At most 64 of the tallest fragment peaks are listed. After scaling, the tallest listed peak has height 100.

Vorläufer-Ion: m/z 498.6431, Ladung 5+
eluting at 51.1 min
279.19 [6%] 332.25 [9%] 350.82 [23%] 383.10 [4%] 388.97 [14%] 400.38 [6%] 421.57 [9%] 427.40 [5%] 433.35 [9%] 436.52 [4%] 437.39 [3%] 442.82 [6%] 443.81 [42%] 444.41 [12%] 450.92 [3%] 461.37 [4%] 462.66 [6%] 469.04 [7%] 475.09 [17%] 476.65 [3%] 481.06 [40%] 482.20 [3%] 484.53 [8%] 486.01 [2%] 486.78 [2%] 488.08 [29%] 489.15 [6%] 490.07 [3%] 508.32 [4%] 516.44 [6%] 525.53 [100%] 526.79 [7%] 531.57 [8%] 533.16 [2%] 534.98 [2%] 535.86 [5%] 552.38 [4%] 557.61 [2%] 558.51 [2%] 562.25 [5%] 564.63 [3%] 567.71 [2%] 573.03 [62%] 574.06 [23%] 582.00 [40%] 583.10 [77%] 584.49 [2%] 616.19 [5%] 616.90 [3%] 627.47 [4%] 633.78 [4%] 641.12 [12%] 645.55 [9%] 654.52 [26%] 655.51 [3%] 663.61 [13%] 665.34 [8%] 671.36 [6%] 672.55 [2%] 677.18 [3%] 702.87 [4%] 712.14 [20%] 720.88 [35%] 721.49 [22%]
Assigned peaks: y3 at 332.25 | y4 at 461.37 | y6 at 671.36 | y9^2 at 525.53 | y10^2 at 583.10 | y10^3 at 388.97 | b9^2 at 582.00 | b10^2 at 663.61 | b11^2 at 720.88 | b11^3 at 481.06 | y6 M+1 at 672.55
Proposed sequence: EDFKERLDEYDYSKPLEGQK (prob. 99%)
Chemical formula: C110H165N27O39
Backbone bonds with an ion: 6 of 19
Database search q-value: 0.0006
Residues the ladder does not order: E1-E9, Y12-K14, P15-L16, G18-K20

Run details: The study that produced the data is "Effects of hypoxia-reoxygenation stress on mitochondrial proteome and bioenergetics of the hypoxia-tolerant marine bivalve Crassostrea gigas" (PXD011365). The sample is from Magallana gigas. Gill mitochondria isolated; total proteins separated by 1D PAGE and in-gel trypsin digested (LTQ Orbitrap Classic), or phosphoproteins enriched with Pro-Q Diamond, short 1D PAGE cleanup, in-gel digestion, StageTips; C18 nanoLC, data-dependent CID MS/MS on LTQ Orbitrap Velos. Experimental condition: material: gill mitochondria. The proteins had been digested by trypsin. Fragmented using CID. Low-resolution MS/MS; allow 0.5 m/z on fragment masses.